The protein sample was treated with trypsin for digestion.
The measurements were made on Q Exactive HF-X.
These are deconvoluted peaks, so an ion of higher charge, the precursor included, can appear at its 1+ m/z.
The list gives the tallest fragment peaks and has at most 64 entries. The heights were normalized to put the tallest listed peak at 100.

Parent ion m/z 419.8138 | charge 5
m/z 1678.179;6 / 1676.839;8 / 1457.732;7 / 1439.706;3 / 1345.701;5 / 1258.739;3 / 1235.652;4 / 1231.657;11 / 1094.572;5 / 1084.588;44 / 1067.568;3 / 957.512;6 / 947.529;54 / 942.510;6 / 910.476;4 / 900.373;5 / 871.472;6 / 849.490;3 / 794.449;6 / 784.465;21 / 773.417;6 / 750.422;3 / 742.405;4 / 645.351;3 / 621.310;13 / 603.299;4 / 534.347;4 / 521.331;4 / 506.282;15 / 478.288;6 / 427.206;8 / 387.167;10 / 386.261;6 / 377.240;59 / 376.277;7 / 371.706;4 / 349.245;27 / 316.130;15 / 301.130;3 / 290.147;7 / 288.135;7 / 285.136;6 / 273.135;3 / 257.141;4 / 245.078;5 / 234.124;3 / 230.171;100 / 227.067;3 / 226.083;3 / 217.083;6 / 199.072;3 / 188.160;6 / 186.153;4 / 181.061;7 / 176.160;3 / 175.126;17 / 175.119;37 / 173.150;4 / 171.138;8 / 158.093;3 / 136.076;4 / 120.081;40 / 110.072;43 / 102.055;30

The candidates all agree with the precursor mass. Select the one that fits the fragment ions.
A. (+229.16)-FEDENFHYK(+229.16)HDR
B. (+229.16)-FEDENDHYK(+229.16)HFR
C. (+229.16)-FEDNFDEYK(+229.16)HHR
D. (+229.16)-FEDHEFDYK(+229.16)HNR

A

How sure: 0.99
Annotation: immonium E at 102.06 | immonium H at 110.07 | immonium F at 120.08 | immonium Y at 136.08 | y1-NH3 at 158.09 | y1 at 175.12 | int(ED-CO) at 217.08 | int(ED-H2O) at 227.07 | whole tag at 230.17 | int(ED) at 245.08 | int(FH-CO) at 257.14 | int(HY-CO) at 273.14 | int(FH) at 285.14 | y2 at 290.15 | int(HY) at 301.13 | a1 at 349.25 | b1 at 377.24 | y3 at 427.21 | a2 at 478.29 | b2 at 506.28 | int(YK(+229.16)) at 521.33 | b3-H2O at 603.30 | b3 at 621.31 | int(YK(+229.16)HD) at 773.42 | y4 at 784.47 | y5 at 947.53 | y6-NH3 at 1067.57 | y6 at 1084.59 | y7 at 1231.66 | y8 at 1345.70